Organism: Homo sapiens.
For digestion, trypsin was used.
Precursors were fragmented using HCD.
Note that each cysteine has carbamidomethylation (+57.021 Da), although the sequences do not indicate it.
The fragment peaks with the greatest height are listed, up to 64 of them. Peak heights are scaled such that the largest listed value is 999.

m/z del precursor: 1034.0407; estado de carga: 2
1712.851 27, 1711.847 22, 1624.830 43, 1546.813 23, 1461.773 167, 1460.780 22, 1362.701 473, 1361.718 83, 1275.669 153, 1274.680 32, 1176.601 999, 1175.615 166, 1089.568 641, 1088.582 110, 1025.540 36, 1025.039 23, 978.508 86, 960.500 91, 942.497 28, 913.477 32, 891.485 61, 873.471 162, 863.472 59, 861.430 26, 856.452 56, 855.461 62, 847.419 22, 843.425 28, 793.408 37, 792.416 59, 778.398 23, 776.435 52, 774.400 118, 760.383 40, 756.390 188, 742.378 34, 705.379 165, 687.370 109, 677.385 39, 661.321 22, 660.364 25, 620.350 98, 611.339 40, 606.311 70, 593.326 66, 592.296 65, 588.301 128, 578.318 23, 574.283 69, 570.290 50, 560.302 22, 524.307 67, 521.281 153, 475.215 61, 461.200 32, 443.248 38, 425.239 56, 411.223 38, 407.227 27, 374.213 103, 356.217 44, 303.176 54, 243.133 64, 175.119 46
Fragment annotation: 175.119 (y1); 243.133 (b2); 303.176 (y2); 356.217 (b3); 374.213 (y3); 425.239 (b4-18); 443.248 (b4); 521.281 (y4); 578.318 (a5); 588.301 (b5-18); 606.311 (b5); 620.350 (y5); 677.385 (a6); 687.370 (b6-18); 705.379 (b6); 774.400 (b7-18); 776.435 (y7); 792.416 (b7); 847.419 (y16-18^2+); 863.472 (y8); 873.471 (b8-18); 891.485 (b8); 960.500 (b9-18); 978.508 (b9); 1025.039 (precursor-18^2+); 1025.540 (precursor-17^2+); 1089.568 (y10); 1176.601 (y11); 1275.669 (y12); 1362.701 (y13); 1461.773 (y14); 1546.813 (b15); 1624.830 (y15); 1711.847 (y16); 1712.851 (y16 13C)
Suggested sequence: ELLSYVSVSPQ[Deamidated]SGVVFAQR, 99%
PTMs: deamidation on Q11 | Chemical formula: C93H147N23O30 | Error: -0.8 ppm | Explained intensity: 74% | From protein: Protocadherin gamma-B1 (PCDHGB1, Q9Y5G3) | Protein positions: 496-514 | Order not shown by the fragments: E1-L2, P10-Q11, G13-V14